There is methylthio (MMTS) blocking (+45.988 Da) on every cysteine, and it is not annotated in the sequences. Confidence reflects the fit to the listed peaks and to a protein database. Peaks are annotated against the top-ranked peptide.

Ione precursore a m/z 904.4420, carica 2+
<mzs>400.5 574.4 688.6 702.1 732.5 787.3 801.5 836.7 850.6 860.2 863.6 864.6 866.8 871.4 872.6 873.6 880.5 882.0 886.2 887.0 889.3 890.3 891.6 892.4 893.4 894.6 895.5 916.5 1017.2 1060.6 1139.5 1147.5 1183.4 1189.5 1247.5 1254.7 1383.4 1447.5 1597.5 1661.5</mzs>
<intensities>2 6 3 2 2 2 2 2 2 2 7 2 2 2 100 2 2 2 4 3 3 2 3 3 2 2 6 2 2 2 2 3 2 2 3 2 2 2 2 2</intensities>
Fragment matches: 1060.6 y9, 1147.5 y10 +S, 574.4 y10++, 688.6 y12++ +LD, 1017.2 b8, 1247.5 b10 +TE, 895.5 p-H2O++
Rank 1: [Acetyl]-M[Oxidation]NELDSLRTEAETLK, probability 90%
Calculated mass: 1806.8669 Da | Precursor mass error: +1.4 ppm | Intensity explained: 13% | Bond coverage: 5 of 14 | Protein match: Heterotrimeric guanine nucleotide-binding protein beta subunit (BEMITA_LOCUS1503, M1MER8) | Residues: 1-15

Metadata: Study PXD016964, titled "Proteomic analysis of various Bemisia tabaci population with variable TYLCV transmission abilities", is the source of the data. Source organism: Bemisia tabaci. Sample details: material: whole adult insects; medium: cotton seedlings. Digestion was done with trypsin. The instrument in this experiment was LTQ Orbitrap Velos. Fragment m/z values are accurate only to about 0.5.